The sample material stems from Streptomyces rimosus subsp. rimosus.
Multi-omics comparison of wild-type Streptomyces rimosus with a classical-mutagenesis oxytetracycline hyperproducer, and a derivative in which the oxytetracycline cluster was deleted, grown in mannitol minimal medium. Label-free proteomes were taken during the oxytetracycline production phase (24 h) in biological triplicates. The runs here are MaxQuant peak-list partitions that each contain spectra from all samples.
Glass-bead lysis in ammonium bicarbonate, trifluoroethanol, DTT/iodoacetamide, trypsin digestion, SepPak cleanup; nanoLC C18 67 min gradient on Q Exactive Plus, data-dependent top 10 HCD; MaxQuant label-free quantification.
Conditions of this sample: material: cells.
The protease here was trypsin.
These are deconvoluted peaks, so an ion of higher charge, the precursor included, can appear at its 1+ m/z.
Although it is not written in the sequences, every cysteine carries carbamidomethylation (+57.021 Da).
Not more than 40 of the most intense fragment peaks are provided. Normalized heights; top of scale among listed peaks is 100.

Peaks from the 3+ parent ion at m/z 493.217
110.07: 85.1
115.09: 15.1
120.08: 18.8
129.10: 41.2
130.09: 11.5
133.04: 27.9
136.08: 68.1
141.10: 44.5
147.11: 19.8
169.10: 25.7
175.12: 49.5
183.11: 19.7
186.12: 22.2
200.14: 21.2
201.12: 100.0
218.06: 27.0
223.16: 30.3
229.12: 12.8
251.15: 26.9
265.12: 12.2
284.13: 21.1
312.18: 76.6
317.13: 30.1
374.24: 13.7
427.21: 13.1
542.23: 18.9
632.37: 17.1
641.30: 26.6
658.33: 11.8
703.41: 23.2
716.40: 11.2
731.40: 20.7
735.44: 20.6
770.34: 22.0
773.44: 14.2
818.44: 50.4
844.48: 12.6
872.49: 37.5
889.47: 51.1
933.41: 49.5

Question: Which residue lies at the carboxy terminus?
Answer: R, that is, arginine.

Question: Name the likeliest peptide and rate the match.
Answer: DLCGVYEVDDHR, almost certain, 99%

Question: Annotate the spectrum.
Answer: 110.07 Imm-H, 133.04 Imm-C(cam), 136.08 Imm-Y, 175.12 y(1), 201.12 a(2), 218.06 int(CG), 229.12 b(2), 312.18 y(2), 317.13 int(CGV), 427.21 y(3), 542.23 y(4), 641.30 y(5), 770.34 y(6), 933.41 y(7)

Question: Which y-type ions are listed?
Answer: y1, y2, y3, y4, y5, y6 and y7.

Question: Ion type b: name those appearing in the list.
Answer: b2.